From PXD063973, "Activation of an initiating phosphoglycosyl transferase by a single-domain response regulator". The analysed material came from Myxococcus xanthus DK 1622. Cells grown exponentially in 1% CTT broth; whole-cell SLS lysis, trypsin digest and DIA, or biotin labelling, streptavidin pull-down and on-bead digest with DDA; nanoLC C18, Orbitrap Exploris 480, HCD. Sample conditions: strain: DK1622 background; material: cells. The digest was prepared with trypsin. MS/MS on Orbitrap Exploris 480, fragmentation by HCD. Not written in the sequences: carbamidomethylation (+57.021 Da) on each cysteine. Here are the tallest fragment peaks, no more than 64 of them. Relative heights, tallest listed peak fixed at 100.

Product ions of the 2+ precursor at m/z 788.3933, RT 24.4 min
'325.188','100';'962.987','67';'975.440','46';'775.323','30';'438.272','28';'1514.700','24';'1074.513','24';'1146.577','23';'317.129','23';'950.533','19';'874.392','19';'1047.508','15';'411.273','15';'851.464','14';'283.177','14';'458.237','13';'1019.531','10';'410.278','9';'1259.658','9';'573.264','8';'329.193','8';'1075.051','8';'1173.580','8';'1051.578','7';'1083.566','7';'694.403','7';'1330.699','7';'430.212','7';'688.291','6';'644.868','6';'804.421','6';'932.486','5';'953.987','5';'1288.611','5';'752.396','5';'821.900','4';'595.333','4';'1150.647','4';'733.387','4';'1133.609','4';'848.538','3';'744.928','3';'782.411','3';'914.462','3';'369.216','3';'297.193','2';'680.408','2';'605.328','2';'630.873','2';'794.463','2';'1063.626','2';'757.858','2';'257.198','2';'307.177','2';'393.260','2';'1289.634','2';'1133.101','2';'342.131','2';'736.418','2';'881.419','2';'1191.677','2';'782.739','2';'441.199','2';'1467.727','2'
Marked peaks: {"317.129": "b3", "430.212": "b4", "605.328": "y5", "733.387": "y6", "804.421": "y7", "932.486": "y8", "1047.508": "y9", "1146.577": "y10", "1259.658": "y11", "1330.699": "y12"}
Top candidate: NMAIVDQAQTDLTR
Conf.: confident, 99%
Chemical formula: C64H110N20O24S; Monoisotopic mass: 1574.7723 Da; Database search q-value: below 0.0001; From protein: Efflux transporter, RND family, MFP subunit (MXAN_4175, Q1D4S3); Protein positions: 168-181; Neutral mass: 1574.772 Da